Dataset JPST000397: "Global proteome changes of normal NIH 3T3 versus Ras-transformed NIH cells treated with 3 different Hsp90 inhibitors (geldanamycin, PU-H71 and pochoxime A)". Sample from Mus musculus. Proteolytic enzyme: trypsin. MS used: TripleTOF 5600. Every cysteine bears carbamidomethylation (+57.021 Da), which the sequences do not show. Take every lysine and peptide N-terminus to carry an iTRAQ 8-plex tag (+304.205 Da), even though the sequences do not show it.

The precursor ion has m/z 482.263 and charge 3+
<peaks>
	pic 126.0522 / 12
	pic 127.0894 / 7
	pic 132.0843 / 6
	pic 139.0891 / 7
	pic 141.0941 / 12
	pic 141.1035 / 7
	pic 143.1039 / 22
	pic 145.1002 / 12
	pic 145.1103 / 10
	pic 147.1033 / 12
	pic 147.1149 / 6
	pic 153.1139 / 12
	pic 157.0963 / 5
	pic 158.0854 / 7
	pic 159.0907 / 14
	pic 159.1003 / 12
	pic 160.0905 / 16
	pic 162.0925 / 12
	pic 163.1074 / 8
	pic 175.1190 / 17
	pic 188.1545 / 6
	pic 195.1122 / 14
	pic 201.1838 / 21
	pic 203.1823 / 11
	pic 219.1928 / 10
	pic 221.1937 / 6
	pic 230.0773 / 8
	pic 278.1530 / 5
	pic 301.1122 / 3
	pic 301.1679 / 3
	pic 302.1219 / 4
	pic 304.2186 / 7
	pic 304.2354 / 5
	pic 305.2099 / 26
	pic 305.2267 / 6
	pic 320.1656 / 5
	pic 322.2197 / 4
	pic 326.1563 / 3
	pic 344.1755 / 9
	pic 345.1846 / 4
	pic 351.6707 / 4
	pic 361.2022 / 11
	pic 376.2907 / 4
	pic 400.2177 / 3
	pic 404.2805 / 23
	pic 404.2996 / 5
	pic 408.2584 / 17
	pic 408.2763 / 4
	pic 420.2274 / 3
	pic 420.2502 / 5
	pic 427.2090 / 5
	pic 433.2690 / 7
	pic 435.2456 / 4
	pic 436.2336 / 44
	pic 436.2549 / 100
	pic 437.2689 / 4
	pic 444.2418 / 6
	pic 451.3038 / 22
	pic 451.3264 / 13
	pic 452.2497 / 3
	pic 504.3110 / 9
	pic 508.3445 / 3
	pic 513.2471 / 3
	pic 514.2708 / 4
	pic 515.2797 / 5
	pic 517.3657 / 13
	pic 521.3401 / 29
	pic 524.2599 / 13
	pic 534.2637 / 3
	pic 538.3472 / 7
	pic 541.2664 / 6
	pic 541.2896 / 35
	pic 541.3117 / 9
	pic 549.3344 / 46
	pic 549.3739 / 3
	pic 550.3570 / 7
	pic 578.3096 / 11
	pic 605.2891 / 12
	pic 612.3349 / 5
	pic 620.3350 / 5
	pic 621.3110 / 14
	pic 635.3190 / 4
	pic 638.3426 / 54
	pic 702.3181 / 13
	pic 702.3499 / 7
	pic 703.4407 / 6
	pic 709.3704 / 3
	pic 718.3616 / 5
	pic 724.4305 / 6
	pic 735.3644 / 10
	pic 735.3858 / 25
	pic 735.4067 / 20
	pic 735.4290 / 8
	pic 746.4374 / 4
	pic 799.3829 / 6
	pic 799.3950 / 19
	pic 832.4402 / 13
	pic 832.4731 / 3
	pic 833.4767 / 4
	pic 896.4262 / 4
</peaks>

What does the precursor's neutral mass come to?
The value is 1443.767 Da, the product of (m/z − 1.00728) and 3.

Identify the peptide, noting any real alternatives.
MLPPPPM[Oxidation]WR
Confidence in the match: 99%

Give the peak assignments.
| m/z | ion |
|---|---|
| 175.12 | y1 |
| 361.20 | y2 |
| 605.29 | y4 |
| 702.35 | y5 |
| 351.67 | y5^2 |
| 799.40 | y6 |
| 436.25 | b1 |
| 549.33 | b2 |
| 344.18 | y2-NH3 |
| 541.29 | y4-CH4SO |
| 638.34 | y5-CH4SO |
| 408.26 | a1 |
| 521.34 | a2 |
| 159.09 | W immonium |

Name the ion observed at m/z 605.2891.
At m/z 605.2891: y4, corresponding to the last 4 residues (PMWR), charge 1+.

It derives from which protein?
RNA-binding protein with serine-rich domain 1 (Rnps1, Q99M28), residues 256 to 264.